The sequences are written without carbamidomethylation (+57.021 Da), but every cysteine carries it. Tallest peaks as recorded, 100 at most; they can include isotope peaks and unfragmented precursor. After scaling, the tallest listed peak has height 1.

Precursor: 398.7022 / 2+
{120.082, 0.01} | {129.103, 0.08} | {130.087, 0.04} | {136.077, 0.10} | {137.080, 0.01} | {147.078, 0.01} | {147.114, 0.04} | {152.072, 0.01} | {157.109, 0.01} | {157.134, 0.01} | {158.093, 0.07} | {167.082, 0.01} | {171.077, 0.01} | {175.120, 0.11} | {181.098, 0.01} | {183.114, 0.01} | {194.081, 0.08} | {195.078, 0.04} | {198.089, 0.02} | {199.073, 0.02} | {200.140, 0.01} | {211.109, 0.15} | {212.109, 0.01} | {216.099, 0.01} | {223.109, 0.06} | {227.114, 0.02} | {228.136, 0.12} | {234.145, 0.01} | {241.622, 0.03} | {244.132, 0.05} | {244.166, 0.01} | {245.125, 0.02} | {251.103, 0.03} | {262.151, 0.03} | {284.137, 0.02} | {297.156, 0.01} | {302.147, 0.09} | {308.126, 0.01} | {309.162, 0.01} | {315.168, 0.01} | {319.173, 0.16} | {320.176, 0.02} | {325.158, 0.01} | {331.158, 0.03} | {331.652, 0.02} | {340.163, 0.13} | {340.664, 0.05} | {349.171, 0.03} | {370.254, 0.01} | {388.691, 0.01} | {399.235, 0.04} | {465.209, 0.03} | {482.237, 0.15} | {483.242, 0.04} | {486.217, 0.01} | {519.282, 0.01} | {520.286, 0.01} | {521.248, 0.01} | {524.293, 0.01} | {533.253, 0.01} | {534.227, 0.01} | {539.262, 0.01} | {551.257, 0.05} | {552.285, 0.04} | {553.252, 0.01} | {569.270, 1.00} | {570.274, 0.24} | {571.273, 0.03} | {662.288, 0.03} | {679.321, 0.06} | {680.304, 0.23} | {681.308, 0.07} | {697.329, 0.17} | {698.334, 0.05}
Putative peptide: VQSYGSR
Assignment confidence: firm
Other contenders: nothing close
Mods: none; Molecular formula: C33H53N11O12; Error: +2.9 ppm; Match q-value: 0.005; Measured neutral mass: 795.390 Da; Termini: one end was not made by the enzyme; Residues the ladder does not order: none
Fragment assignments: y1 (175.120), y2 (262.151), y3 (319.173), y4 (482.237), y4²⁺ (241.622), y5 (569.270), y6 (697.329), y6²⁺ (349.171), b2 (228.136), b3 (315.168), y1-H2O (157.109), y1-NH3 (158.093), y2-NH3 (245.125), y3-NH3 (302.147), y4-NH3 (465.209), y5-H2O (551.257), y6-H2O (679.321), y6-NH3 (680.304), y6-H2O²⁺ (340.163), b2-NH3 (211.109), b3-H2O (297.156), a2 (200.140), QS-H2O internal (198.089), QS internal (216.099), SY-CO internal (223.109), SY internal (251.103), SYG internal (308.126), imm Y (136.077), imm Y 13C (137.080), y3 13C (320.176), y6-H2O²⁺ 13C (340.664), y4 13C (483.242), y5 13C (570.274), y5 13C2 (571.273), y6-NH3 13C (681.308), y6 13C (698.334)

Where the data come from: The sample comes from Arabidopsis thaliana. Soluble protein extracts from 6-day-old seedlings grown on plates with or without the plastid translation inhibitor lincomycin were analysed by DDA proteomics to find chloroplast transit peptide fragments. Wild type and gun1 mutants were compared; the runs here are wild type (Col-0) only. Conditions of this sample: strain: Col-0; genotype: wild type; material: seedlings (cotyledons); treatment: none (no lincomycin); time: 6 days after sowing; extract: soluble protein fraction. Digestion of the proteins employed trypsin. MS/MS acquired on Q Exactive.